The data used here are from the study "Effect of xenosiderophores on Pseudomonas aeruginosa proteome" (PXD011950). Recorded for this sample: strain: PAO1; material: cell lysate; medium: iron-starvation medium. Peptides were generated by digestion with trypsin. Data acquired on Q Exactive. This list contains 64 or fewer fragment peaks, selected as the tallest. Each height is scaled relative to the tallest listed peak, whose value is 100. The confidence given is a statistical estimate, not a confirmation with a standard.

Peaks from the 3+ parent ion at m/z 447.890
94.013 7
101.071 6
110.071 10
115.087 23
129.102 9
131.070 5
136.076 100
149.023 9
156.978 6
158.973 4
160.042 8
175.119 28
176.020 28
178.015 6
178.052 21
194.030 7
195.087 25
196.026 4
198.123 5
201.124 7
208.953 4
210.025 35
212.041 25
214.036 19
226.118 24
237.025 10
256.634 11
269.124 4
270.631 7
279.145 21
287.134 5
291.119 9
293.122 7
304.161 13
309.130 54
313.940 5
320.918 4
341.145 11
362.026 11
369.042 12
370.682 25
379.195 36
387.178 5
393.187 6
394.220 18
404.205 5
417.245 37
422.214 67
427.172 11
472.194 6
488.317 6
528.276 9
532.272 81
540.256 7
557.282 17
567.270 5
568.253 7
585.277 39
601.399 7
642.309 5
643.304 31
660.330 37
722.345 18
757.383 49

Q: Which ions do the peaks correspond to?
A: 175.12 y_1 +R; 304.16 y_2 +E; 417.25 y_3 +I; 532.27 y_4 +D; 660.33 y_5 +Q; 757.38 y_6 +P; 379.20 y_6^2+; 195.09 b_2 +GH; 309.13 b_3 +N; 422.21 b_4 +L; 585.28 b_5 +Y; 287.13 y_2-NH3; 643.30 y_5-NH3; 370.68 y_6-NH3^2+; 291.12 b_3-H2O; 404.21 b_4-H2O; 567.27 b_5-H2O; 568.25 b_5-NH3; 394.22 a_4; 557.28 a_5; 198.12 internal PQ-CO; 226.12 internal PQ; 341.15 internal PQD; 101.07 Q immonium; 110.07 H immonium; 136.08 Y immonium

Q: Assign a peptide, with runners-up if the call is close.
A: GHNLYPQDIER (99%)

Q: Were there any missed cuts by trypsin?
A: No missed cleavages.

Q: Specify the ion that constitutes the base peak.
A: Peak m/z 136.076 -> Y immonium: the immonium ion of tyrosine.

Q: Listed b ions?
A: b2, b3, b4 and b5.

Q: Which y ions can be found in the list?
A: y1, y2, y3, y4, y5 and y6.